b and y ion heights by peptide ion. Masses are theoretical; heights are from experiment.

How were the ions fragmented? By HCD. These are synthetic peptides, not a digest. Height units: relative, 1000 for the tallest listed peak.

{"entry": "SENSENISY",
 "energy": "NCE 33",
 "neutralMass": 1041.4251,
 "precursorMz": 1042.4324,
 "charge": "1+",
 "ions": {"217.082": [560, "b2"],"269.113": [150, "y2"],"331.125": [1000, "b3"],"418.157": [420, "b4"],"547.199": [380, "b5"],"661.242": [440, "b6"],"774.326": [650, "b7"]}}

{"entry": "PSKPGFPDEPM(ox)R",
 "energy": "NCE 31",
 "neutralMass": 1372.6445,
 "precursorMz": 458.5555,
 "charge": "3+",
 "ions": {"157.097": [100, "b3^2+"],"175.119": [140, "y1"],"185.092": [190, "b2"],"210.107": [120, "y3^2+"],"307.668": [220, "b6^2+"],"313.187": [280, "b3"],"322.154": [30, "y2"],"380.668": [1000, "y6^2+"],"410.240": [20, "b4"],"413.708": [170, "b8^2+"],"419.207": [610, "y3"],"454.203": [50, "y7^2+"],"467.261": [40, "b5"],"478.230": [70, "b9^2+"],"531.240": [280, "y9^2+"],"548.250": [400, "y4"],"595.287": [80, "y10^2+"],"600.274": [130, "b11^2+"],"614.330": [290, "b6"],"638.803": [140, "y11^2+"],"663.277": [560, "y5"],"760.329": [590, "y6"],"826.409": [30, "b8"],"907.398": [20, "y7"],"955.452": [20, "b9"],"964.419": [30, "y8"],"1061.472": [110, "y9"]}}

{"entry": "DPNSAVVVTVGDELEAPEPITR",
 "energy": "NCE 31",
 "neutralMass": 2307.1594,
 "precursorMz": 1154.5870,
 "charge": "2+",
 "ions": {"175.119": [130, "y1"],"213.087": [70, "b2"],"276.167": [90, "y2"],"327.130": [90, "b3"],"414.162": [190, "b4"],"485.199": [560, "b5"],"486.303": [460, "y4"],"584.267": [1000, "b6"],"615.346": [20, "y5"],"683.336": [700, "b7"],"712.399": [540, "y6"],"782.404": [280, "b8"],"783.436": [640, "y7"],"883.452": [90, "b9"],"912.479": [180, "y8"],"982.520": [20, "b10"],"1025.563": [160, "y9"],"1269.632": [130, "y11"],"1326.654": [850, "y12"],"1425.722": [270, "y13"],"1526.770": [660, "y14"],"1625.838": [500, "y15"],"1724.906": [340, "y16"],"1823.975": [130, "y17"],"1895.012": [40, "y18"]}}